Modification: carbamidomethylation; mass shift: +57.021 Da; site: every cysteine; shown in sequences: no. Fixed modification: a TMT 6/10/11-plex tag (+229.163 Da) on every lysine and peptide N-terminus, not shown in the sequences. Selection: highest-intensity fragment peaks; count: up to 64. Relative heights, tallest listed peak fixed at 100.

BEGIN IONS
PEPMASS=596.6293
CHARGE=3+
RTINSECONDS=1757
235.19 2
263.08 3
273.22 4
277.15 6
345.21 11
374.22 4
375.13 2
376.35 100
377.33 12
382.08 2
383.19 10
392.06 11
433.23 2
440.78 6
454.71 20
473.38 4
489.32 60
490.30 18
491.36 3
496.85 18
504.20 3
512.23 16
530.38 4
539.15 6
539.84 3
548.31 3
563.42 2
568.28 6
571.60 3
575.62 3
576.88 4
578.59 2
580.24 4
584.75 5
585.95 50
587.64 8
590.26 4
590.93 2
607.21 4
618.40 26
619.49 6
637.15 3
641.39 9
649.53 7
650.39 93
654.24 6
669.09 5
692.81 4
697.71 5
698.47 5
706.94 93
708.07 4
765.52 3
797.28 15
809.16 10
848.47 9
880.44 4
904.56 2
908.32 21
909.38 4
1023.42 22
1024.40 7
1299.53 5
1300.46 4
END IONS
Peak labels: 376.35 (y1), 489.32 (y2), 618.40 (y3), 765.52 (y4), 383.19 (y4^2), 880.44 (y5), 440.78 (y5^2), 637.15 (b3), 809.16 (b5), 908.32 (b6), 454.71 (b6^2), 1023.42 (b7), 512.23 (b7^2), 585.95 (b8^2), 1299.53 (b9), 650.39 (b9^2), 706.94 (b10^2), 641.39 (b9-H2O^2), 377.33 (y1+i), 619.49 (y3+i), 909.38 (b6+i), 1024.40 (b7+i), 1300.46 (b9+i)
Sequence: SCCGDVDFEIK (99%)
Modifications: only the fixed ones
Elemental formula: C70[13C]8H124N16[15N]2O25S2
Calculated mass: 1786.8636 Da
Precursor mass error: +1.4 ppm
Share of listed intensity explained: 73%
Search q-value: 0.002
Source protein: Phospholipid scramblase 1 (PLSCR1, O15162)
Specificity: one end was not made by the enzyme

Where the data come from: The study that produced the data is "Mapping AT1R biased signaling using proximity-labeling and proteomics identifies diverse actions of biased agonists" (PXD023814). In terms of species, the sample is from Homo sapiens. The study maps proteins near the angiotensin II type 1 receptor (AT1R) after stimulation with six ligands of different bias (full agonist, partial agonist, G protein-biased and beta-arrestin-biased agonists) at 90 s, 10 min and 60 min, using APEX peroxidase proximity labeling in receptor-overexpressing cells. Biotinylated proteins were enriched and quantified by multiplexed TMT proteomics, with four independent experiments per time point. Conditions of this sample: material: cells (streptavidin-enriched proximity-labeled proteins); genotype: doxycycline-inducible AT1R-APEX overexpression; extract: biotin-streptavidin enrichment; method: TMT multiplexed labeling, Orbitrap. Digestion of the proteins employed trypsin. MS2 fragmentation method: CID. Low-resolution MS/MS; allow 0.5 m/z on fragment masses.